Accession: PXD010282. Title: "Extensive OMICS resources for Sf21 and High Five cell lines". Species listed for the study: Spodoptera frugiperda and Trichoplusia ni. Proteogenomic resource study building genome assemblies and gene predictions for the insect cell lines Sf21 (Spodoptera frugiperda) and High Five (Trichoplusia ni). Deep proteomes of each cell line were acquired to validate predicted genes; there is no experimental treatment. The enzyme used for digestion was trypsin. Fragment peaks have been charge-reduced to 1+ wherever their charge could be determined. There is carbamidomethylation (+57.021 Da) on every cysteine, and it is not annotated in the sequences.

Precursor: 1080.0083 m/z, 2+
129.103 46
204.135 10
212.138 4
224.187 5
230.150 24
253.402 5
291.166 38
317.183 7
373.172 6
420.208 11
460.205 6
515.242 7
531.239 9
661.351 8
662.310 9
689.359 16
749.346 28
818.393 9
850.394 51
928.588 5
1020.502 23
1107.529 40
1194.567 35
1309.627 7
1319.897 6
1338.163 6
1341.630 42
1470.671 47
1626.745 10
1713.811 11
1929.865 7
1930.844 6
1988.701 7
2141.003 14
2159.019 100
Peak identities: y2 +GK at 204.135 | y3 +S at 291.166 | y4 +E at 420.208 | y6 +NQ at 662.310 | y7 +S at 749.346 | y8 +T at 850.394 | y10 +GI at 1020.502 | y11 +S at 1107.529 | y12 +S at 1194.567 | y13 +F at 1341.630 | y14 +E at 1470.671 | y16 +GV at 1626.745 | y17 +S at 1713.811 | y19 +SE at 1929.865 | b2 +TK at 230.150 | b3 +S at 317.183 | b7 at 689.359 | b8 +E at 818.393 | b13 at 1309.627 | y1-H2O at 129.103 | y5-NH3 at 531.239 | b2-H2O at 212.138 | b5-H2O at 515.242 | a7 at 661.351 | precursor at 2159.019 | ESGV internal at 373.172
Assignment: TKSESGVEFSSGITSNQESGK (prob. 0.99)
Mods: none
Elemental formula: C88H143N25O38
Calculated monoisotopic mass: 2158.0026 Da
Share of listed intensity explained: 91%
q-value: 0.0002
From protein: Voltage-dependent anion-selective channel-like isoform X1 (LOC113507651, A0A7E5WZN8)
Species: Trichoplusia ni
Precursor neutral mass: 2158.002 Da
Residues the ladder does not order: T1-K2, G6-V7, G12-I13, N16-Q17, G20-K21